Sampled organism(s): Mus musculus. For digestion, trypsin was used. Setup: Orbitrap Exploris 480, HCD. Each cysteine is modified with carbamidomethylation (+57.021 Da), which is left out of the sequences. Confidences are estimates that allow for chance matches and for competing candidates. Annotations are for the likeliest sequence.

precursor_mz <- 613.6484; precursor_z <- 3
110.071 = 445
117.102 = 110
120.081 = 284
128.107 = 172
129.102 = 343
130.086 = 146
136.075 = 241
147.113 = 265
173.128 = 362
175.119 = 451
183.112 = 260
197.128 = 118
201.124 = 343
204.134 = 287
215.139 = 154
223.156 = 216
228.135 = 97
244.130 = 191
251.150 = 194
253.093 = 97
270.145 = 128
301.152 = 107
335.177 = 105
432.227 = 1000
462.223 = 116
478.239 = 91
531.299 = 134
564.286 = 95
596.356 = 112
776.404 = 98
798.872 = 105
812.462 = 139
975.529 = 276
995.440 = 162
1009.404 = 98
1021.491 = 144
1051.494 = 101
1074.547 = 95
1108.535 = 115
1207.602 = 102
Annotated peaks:
147.113,y1 +K
204.134,y2 +G
335.177,y3 +M
432.227,y4 +P
531.299,y5 +V
1074.547,y10
776.404,y15^2
201.124,b2 +VT
129.102,y1-H2O
130.086,y1-NH3
183.112,b2-H2O
270.145,b3-H2O
173.128,a2
197.128,int. VP
478.239,int. PSGHV
110.071,imm H
Peptide: VTSPSGHVTEAEIVPMGK (confidence 90%)
Mods: none
Matched intensity: 52%
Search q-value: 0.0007
Taxon: Mus musculus
Residues whose order the peaks leave open: V1-T2, P4-V8, T9-I13